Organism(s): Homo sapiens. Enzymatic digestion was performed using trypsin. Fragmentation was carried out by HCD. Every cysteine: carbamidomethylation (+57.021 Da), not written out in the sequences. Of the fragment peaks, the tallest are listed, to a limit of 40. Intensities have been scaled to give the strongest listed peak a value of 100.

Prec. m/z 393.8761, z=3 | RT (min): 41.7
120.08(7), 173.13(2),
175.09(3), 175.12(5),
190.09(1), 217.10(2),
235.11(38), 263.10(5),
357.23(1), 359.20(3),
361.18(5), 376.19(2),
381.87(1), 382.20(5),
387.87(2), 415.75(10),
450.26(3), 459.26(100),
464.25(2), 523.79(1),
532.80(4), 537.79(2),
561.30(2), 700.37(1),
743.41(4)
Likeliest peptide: DFSIRSLADR (confident, 99%)
Modifications: none; Theoretical neutral mass: 1178.6044 Da; Precursor mass error: +1.8 ppm; Matched intensity: 89%; Cleavages seen: 7 of 9; Observed mass: 1178.606 Da; Order taken from the database: S6-L7, A8-D9
Peak identities: 120.08 -> imm F, 175.12 -> y1+, 235.11 -> a2+, 263.10 -> b2+, 357.23 -> internal-SIR, 359.20 -> y6++, 361.18 -> y3+, 387.87 -> precursor-H2O+++, 415.75 -> y7++, 450.26 -> y8-H2O++, 459.26 -> y8++, 523.79 -> y9-H2O++, 532.80 -> y9++, 561.30 -> y5+, 700.37 -> y6-NH3+